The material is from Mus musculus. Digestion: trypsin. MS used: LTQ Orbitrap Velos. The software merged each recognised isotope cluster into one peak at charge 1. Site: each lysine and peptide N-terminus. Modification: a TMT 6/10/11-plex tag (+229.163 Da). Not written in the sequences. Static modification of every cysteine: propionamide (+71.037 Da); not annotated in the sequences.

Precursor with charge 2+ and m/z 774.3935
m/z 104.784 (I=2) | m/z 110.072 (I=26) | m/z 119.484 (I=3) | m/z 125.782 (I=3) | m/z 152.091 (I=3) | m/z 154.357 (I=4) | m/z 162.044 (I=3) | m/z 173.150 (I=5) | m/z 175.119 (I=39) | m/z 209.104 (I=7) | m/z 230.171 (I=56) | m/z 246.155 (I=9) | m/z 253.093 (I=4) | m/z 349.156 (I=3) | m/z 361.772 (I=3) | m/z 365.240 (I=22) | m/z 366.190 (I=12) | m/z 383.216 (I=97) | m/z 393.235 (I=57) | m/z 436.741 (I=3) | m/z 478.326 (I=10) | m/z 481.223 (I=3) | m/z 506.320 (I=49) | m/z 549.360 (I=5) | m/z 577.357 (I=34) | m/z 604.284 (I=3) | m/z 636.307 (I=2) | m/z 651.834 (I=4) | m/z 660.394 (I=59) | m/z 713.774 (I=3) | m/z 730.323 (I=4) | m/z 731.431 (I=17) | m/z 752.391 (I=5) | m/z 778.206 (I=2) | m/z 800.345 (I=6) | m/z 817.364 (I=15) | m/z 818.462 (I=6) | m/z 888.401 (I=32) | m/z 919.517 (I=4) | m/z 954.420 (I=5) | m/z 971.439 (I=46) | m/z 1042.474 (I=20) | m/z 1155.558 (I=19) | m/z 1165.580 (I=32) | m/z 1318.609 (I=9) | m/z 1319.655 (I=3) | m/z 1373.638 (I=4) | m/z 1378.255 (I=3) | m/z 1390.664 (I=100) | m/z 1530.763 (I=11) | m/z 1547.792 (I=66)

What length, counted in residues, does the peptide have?
Its length is 12 residues.

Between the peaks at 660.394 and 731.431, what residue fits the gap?
Delta = 71.037; match: alanine (A) (residue mass 71.037).

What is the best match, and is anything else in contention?
1) YLAT[-18.0106]ASTMDHAR [fairly high]

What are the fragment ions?
imm H 110.07; y1 175.12; int(HA) 209.10; cleaved tag 230.17; y2 246.16; int(DH) 253.09; a1 365.24; y3-NH3 366.19; y3 383.22; b1 393.24; a2 478.33; b2 506.32; a3 549.36; b3 577.36; b4 660.39; b5 731.43; y7-NH3 800.35; y7 817.36; b6 818.46; y8 888.40; b7 919.52; y9-NH3 954.42; y9 971.44; y10 1042.47; y11 1155.56; b9 1165.58; prec 1547.79